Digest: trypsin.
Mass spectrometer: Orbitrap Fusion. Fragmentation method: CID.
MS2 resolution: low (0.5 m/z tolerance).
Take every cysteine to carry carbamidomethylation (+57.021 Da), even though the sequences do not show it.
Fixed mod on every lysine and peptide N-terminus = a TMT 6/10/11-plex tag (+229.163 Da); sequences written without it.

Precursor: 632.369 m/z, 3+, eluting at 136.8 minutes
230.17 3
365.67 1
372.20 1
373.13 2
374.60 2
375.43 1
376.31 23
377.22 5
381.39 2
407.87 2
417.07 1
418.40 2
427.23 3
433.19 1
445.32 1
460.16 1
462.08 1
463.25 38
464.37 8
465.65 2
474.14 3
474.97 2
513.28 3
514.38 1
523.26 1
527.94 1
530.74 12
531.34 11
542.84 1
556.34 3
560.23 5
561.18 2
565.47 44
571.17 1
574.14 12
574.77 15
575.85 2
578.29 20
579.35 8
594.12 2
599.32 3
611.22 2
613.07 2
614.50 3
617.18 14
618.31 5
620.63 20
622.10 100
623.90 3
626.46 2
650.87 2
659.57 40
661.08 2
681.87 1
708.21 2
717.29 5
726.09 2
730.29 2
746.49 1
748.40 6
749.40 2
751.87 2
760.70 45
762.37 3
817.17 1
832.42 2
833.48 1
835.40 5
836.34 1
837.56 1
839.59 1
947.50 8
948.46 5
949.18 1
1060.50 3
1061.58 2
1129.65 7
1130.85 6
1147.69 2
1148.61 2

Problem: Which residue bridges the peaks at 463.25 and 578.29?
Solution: A difference of 115.04 is observed; it matches aspartate (D), residue mass 115.03.

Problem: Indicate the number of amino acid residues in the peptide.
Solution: A total of 14 residues.

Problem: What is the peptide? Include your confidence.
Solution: VALFTADLSLGDSK [99%]

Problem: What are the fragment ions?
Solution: y1 376.31, y1 M+1 377.22, y6²⁺ 418.40, y2 463.25, y2 M+1 464.37, b7²⁺ 474.14, b3 513.28, b3 M+1 514.38, b8²⁺ 530.74, y3-H2O 560.23, y3-H2O M+1 561.18, b9-H2O²⁺ 565.47, b9²⁺ 574.77, y3 578.29, y3 M+1 579.35, y4-H2O 617.18, b10-H2O²⁺ 622.10, b11²⁺ 659.57, b13²⁺ 760.70, b6 832.42, b6 M+1 833.48, y6 835.40, y6 M+1 836.34, b7 947.50, b8 1060.50, b8 M+1 1061.58, b9-H2O 1129.65

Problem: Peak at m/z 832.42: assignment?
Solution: Ion: b6. m/z: 832.42. Corresponds to the first 6 residues (VALFTA), charge 1+.

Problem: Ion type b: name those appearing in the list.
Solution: b3, b6, b7, b8, b9, b11 and b13.

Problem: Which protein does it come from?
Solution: Nuclear pore complex protein (PAPYR_5333, A0ABQ8UJ38), residues 1501 to 1514.

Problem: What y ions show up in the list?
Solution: y1, y2, y3 and y6.